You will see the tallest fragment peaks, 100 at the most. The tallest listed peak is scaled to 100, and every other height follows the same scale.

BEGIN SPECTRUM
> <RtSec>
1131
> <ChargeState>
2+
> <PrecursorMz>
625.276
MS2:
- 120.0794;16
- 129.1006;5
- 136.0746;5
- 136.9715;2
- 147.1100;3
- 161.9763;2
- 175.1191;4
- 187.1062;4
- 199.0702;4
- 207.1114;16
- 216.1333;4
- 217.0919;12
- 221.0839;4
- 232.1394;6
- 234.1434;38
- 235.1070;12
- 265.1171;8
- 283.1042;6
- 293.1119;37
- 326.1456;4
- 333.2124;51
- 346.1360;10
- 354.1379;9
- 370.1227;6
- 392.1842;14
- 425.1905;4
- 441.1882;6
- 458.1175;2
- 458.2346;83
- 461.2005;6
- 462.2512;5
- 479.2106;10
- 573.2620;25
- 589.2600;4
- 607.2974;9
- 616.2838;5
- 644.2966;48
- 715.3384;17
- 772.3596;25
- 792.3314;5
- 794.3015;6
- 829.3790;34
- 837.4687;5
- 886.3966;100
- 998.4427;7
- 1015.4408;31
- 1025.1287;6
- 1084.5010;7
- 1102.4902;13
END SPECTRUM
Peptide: FSEGGGAADPEGR, very strong
Modifications: none
Calculated mass: 1248.5371 Da
Share of listed intensity explained: 59%
Cleavages seen: 11 of 12
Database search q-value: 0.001
Taxon: Drosophila melanogaster
Residues the ladder does not order: P10-E11
Annotation:
120.08 immonium F
175.12 y1
207.11 a2
232.14 y2
235.11 b2
346.14 b3-H2O
458.23 y4
573.26 y5
644.30 y6
715.34 y7
772.36 y8
829.38 y9
886.40 y10
1015.44 y11
1102.49 y12

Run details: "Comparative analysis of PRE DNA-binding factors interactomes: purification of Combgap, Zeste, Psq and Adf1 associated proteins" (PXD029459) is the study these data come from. The origin of the sample is Drosophila melanogaster. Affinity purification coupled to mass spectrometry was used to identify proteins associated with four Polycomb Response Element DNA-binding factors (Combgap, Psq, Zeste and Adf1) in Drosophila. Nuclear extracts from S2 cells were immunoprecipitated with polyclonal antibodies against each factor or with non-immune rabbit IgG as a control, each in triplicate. Recorded for this sample: strain: S2 cells; material: nuclear extract; extract: immunoprecipitation eluate. Cleaved with trypsin. Instrument used: Orbitrap Fusion Lumos.